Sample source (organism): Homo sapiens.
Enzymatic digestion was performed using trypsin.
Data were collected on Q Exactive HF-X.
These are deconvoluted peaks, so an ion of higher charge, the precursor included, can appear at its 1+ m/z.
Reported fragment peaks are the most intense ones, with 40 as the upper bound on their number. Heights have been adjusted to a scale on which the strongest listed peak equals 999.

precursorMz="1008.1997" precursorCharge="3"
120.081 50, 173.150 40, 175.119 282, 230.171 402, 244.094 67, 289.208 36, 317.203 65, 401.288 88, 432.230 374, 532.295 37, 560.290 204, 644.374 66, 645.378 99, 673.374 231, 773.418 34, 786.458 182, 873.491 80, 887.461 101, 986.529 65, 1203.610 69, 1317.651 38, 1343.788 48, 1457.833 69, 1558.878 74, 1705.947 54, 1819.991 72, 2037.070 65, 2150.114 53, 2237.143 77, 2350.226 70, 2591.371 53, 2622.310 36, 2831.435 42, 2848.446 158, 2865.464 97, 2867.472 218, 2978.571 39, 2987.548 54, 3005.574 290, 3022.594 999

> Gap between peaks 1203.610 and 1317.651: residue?
The interval measures 114.041 and matches asparagine (N), residue mass 114.043.

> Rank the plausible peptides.
(+229.16)-SDQLLSSNENFTNK(+229.16)VNENELLR
Assignment confidence: very high

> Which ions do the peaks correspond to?
3022.594 [parent], 230.171 [cleaved tag], 432.230 [b2], 175.119 [y1], 673.374 [b4], 560.290 [b3], 786.458 [b5], 887.461 [y7], 645.378 [a4], 401.288 [y3], 873.491 [b6], 2237.143 [y17], 1558.878 [y11], 1819.991 [y13], 2350.226 [y18], 1203.610 [b9], 1457.833 [y10], 244.094 [DQ internal], 644.374 [y5], 986.529 [y8], 2037.070 [b14], 317.203 [b1], 1705.947 [y12], 2591.371 [y20], 2150.114 [y16], 120.081 [imm F], 1343.788 [y9], 2831.435 [b21-NH3], 1317.651 [b10], 532.295 [a3], 2622.310 [b19], 289.208 [a1], 773.418 [y6]

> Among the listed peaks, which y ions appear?
y1, y3, y5, y6, y7, y8, y9, y10, y11, y12, y13, y16, y17, y18 and y20.